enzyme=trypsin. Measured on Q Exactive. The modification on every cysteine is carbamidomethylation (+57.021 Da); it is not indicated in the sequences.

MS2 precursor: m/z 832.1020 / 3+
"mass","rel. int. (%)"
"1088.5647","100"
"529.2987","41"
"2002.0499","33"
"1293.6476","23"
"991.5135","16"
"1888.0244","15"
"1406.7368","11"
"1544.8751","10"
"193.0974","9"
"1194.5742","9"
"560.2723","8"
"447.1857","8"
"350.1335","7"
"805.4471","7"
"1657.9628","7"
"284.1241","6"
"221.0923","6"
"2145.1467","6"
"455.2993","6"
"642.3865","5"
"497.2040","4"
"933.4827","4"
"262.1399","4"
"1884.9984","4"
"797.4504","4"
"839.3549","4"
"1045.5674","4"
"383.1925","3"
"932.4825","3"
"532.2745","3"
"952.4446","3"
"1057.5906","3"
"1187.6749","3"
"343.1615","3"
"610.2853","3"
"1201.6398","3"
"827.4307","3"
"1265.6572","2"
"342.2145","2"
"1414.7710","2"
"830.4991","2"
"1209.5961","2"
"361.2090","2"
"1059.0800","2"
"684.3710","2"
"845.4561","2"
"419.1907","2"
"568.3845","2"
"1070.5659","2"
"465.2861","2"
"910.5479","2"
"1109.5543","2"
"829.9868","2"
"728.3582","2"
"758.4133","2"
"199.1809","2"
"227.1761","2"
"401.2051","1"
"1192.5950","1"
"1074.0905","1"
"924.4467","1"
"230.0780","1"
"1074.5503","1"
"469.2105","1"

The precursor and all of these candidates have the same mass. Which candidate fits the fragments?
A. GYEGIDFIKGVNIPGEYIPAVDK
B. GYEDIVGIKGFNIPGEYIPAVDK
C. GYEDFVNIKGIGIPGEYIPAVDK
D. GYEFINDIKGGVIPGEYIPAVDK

D fits best. Count of matched b and y ions: 14 for A, 13 for B, 13 for C and 20 for D.

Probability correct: 0.99
Annotated peaks:
a2+	193.0974
b2+	221.0923
int ND	230.0780
y2+	262.1399
int PGE	284.1241
int KGGV	342.2145
int IND	343.1615
b3+	350.1335
y3+	361.2090
int PAVD	383.1925
int PGEY	447.1857
a4+	469.2105
b4+	497.2040
y5+	529.2987
b10-H2O++	560.2723
b5+	610.2853
y6+	642.3865
y7+	805.4471
b7+	839.3549
a8+	924.4467
b8+	952.4446
y9+	991.5135
y10-H2O+	1070.5659
y10+	1088.5647
b11+	1194.5742
y11+	1201.6398
a12+	1265.6572
b12+	1293.6476
b13+	1406.7368
y14+	1414.7710
y18+	1884.9984
y20+	2145.1467